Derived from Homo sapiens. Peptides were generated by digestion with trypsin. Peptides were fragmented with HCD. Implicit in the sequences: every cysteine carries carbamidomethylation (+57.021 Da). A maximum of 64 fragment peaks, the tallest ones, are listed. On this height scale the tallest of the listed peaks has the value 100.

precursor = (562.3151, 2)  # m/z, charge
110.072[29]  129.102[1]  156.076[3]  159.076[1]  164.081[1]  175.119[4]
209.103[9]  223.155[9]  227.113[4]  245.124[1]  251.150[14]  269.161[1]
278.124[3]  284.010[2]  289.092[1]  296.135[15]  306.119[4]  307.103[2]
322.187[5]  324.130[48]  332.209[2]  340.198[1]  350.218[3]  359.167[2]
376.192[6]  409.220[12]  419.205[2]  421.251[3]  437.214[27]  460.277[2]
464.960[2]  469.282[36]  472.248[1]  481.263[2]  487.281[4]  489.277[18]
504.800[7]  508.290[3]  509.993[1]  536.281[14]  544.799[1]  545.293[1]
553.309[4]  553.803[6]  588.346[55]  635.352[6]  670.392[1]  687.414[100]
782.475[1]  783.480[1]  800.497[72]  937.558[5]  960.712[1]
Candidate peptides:
#1 N(deam)AHLVVINSR (prob. 99%)
Monoisotopic mass: 1122.6146 Da | Error: +1.0 ppm | Matched intensity: 94% | Observed mass: 1122.616 Da
Fragment assignments:
m/z 110.072: imm H
m/z 159.076: a2+
m/z 175.119: y1+
m/z 209.103: AH internal
m/z 223.155: HL-CO internal
m/z 245.124: y2-NH3+
m/z 251.150: HL internal
m/z 296.135: a3+
m/z 306.119: b3-H2O+
m/z 307.103: b3-NH3+
m/z 322.187: AHL internal
m/z 324.130: b3+
m/z 350.218: HLV internal
m/z 359.167: y3-NH3+
m/z 376.192: y3+
m/z 409.220: a4+
m/z 419.205: b4-H2O+
m/z 437.214: b4+
m/z 460.277: y8-H2O++
m/z 469.282: y8++
m/z 472.248: y4-NH3+
m/z 489.277: y4+
m/z 504.800: y9++
m/z 508.290: a5+
m/z 536.281: b5+
m/z 553.309: p-H2O++
m/z 553.803: p-NH3++
m/z 588.346: y5+
m/z 635.352: b6+
m/z 670.392: y6-NH3+
m/z 687.414: y6+
m/z 800.497: y7+
m/z 937.558: y8+